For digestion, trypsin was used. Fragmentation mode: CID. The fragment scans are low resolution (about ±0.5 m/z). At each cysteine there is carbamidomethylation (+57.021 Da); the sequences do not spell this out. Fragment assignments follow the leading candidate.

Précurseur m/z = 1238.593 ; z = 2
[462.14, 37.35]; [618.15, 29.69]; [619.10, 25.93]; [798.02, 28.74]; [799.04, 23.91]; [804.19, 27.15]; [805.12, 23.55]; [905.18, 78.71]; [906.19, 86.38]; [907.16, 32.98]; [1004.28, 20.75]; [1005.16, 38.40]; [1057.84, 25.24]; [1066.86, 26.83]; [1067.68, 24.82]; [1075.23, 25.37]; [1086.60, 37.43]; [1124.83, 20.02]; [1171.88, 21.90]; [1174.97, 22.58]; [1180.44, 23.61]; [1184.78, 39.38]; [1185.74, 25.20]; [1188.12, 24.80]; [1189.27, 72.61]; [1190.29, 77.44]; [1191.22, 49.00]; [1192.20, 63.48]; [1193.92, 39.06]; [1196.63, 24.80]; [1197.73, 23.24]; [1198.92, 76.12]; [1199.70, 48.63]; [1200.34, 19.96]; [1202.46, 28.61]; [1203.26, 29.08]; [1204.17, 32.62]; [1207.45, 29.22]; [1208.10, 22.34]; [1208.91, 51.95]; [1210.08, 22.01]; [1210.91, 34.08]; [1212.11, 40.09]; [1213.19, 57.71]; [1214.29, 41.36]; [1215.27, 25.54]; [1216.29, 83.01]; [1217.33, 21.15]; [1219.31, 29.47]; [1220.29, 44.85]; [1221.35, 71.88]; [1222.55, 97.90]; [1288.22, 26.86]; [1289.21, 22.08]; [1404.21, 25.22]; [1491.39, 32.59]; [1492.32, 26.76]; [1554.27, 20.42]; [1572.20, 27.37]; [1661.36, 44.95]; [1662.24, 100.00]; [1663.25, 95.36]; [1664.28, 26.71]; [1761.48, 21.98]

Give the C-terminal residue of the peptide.
Lysine (K).

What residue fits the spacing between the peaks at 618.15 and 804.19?
The difference is 186.04, which corresponds to tryptophan (W), residue mass 186.08.

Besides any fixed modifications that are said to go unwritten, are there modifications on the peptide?
No modification to report.

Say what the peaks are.
462.14: y4 | 618.15: y6 | 798.02: b9-NH3 | 804.19: y7 | 905.18: y8 | 1004.28: y9 | 1075.23: y10 | 1188.12: b13 | 1189.27: y11 | 1288.22: y12 | 1289.21: y12 13C | 1554.27: b17-NH3 | 1661.36: y16

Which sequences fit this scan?
1) GGDDGISNVGNSDVNAVTWGVFPAK (prob. 0.99)